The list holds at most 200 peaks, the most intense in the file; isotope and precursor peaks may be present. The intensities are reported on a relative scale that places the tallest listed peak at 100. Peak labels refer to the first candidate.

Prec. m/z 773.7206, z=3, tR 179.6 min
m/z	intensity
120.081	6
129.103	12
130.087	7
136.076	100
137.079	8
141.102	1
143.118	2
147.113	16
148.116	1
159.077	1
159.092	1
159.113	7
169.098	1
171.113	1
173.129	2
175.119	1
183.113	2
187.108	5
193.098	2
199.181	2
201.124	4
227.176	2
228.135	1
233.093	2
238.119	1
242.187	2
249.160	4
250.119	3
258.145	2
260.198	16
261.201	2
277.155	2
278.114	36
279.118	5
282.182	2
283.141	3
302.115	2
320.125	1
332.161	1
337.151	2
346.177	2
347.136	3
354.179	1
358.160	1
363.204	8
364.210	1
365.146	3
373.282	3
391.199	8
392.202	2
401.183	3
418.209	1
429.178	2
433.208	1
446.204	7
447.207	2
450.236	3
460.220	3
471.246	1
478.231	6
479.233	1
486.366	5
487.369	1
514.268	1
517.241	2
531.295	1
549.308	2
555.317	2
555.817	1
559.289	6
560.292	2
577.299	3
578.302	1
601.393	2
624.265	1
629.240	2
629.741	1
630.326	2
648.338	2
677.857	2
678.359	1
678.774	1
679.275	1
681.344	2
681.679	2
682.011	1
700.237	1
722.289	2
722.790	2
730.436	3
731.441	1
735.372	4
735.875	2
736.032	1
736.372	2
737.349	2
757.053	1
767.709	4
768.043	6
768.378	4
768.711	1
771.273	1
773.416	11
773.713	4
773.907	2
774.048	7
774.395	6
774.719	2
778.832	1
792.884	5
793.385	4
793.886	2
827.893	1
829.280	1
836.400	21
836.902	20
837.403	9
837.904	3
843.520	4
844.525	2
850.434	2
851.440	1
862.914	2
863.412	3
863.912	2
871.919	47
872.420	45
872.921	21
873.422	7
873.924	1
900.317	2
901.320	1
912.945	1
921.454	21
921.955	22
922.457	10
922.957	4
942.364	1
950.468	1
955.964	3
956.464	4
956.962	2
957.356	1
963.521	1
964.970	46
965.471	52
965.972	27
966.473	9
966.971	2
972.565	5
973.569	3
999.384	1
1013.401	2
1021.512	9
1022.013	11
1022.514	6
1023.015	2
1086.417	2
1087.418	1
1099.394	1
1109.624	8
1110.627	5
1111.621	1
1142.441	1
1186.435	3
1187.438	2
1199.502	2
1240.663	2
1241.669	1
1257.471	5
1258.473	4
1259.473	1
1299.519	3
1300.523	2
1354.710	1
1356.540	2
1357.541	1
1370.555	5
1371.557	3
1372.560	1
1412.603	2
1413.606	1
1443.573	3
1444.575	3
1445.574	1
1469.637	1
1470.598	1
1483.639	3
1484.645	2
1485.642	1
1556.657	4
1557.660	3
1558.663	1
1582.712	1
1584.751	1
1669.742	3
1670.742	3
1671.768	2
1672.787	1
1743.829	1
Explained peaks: [(147.11, "y1 +K"), (260.20, "y2 +I"), (373.28, "y3 +I"), (486.37, "y4 +L"), (601.39, "y5 +D"), (730.44, "y6 +E"), (843.52, "y7 +I"), (972.57, "y8 +E"), (1109.62, "y9 +H"), (555.32, "y9++"), (1240.66, "y10 +M"), (1354.71, "y11 +N"), (677.86, "y11++"), (1584.75, "y13 +DD"), (792.88, "y13++"), (836.40, "y14++ +S"), (871.92, "y15++ +A"), (921.45, "y16++ +V"), (964.97, "y17++ +S"), (1021.51, "y18++ +L"), (681.34, "y18+++"), (278.11, "b3 +GGY"), (391.20, "b4 +L"), (478.23, "b5 +S"), (577.30, "b6 +V"), (648.34, "b7 +A"), (735.37, "b8 +S"), (129.10, "y1-H2O"), (130.09, "y1-NH3"), (242.19, "y2-H2O"), (827.89, "y14-NH3++"), (862.91, "y15-H2O++"), (863.41, "y15-NH3++"), (912.95, "y16-NH3++"), (955.96, "y17-H2O++"), (956.46, "y17-NH3++"), (460.22, "b5-H2O"), (559.29, "b6-H2O"), (630.33, "b7-H2O"), (250.12, "a3"), (363.20, "a4"), (450.24, "a5"), (549.31, "a6"), (767.71, "parent-H2O+++"), (773.71, "parent+++"), (143.12, "internal-VA-CO"), (159.08, "internal-AS"), (159.11, "internal-SV-CO"), (169.10, "internal-SV-H2O"), (171.11, "internal-VA"), (173.13, "internal-LS-CO"), (183.11, "internal-LS-H2O"), (187.11, "internal-SV"), (199.18, "internal-LI-CO"), (201.12, "internal-LS"), (227.18, "internal-LI"), (249.16, "internal-YL-CO"), (258.15, "internal-SVA"), (277.16, "internal-YL"), (358.16, "internal-IED"), (471.25, "internal-IEDL"), (136.08, "Imm-Y"), (137.08, "Imm-Y iso1"), (148.12, "y1 iso1"), (261.20, "y2 iso1"), (279.12, "b3 iso1"), (364.21, "a4 iso1"), (392.20, "b4 iso1"), (479.23, "b5 iso1"), (487.37, "y4 iso1"), (555.82, "y9++ iso1"), (560.29, "b6-H2O iso1"), (578.30, "b6 iso1"), (678.36, "y11++ iso1"), (681.68, "y18+++ iso1"), (682.01, "y18+++ iso2"), (731.44, "y6 iso1"), (736.37, "b8 iso1"), (768.04, "parent-H2O+++ iso1"), (768.38, "parent-H2O+++ iso2"), (768.71, "parent-H2O+++ iso3"), (774.05, "parent+++ iso1"), (793.39, "y13++ iso1"), (793.89, "y13++ iso2"), (836.90, "y14++ iso1"), (837.40, "y14++ iso2"), (837.90, "y14++ iso3"), (844.53, "y7 iso1"), (863.91, "y15-NH3++ iso1"), (872.42, "y15++ iso1"), (872.92, "y15++ iso2"), (873.42, "y15++ iso3"), (921.96, "y16++ iso1"), (922.46, "y16++ iso2"), (922.96, "y16++ iso3"), (956.96, "y17-NH3++ iso1"), (965.47, "y17++ iso1"), (965.97, "y17++ iso2"), (966.47, "y17++ iso3"), (973.57, "y8 iso1"), (1022.01, "y18++ iso1"), (1022.51, "y18++ iso2"), (1023.02, "y18++ iso3"), (1110.63, "y9 iso1"), (1111.62, "y9 iso2"), (1241.67, "y10 iso1")]
First choice: GGYLSVASDDNMHEIEDLIIK
Confidence: confident, 99%
PTMs: none; Bonds covered: 17 of 20; Source protein: Glucose-methanol-choline oxidoreductase N-terminal domain-containing protein (101741674, A0A8R2R0S0); Protein positions: 200-220; Precursor neutral mass: 2318.140 Da

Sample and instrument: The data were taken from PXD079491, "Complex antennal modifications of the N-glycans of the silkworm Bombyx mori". Sample source (organism): Bombyx mori. Protease used: trypsin. MS/MS on Q Exactive HF, fragmentation by HCD.